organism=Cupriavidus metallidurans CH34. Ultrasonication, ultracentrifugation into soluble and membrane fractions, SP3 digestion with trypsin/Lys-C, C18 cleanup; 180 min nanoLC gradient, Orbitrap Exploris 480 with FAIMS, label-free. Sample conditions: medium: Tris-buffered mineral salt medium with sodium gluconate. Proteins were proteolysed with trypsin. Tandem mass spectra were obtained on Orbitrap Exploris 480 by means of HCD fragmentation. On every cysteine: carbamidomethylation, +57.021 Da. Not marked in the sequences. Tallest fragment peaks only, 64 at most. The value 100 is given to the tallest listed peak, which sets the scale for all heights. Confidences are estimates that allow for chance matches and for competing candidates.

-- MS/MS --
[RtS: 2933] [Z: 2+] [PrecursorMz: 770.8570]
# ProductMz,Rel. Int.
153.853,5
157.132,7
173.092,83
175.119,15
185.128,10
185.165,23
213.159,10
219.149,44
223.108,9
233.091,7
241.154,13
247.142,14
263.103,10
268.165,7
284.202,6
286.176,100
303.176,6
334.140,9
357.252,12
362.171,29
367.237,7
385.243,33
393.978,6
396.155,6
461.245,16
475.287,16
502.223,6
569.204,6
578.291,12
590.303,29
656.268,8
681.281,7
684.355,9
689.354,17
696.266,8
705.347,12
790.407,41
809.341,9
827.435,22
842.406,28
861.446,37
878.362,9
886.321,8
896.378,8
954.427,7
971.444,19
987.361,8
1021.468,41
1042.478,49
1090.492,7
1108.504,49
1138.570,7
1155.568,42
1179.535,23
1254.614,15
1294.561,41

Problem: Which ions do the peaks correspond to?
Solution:
y1	175.12
a2	219.15
b2	247.14
y3	303.18
internal FDA	334.14
b3	362.17
y5	461.25
b5-18	502.22
y7	689.35
y8	790.41
y9	861.45
y10	1021.47
y11-18	1090.49
y11	1108.50
y12	1179.54
y13	1294.56

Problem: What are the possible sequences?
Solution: VFDASCATVESAGAR - secure

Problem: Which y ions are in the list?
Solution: y1, y3, y5, y7, y8, y9, y10, y11, y12 and y13.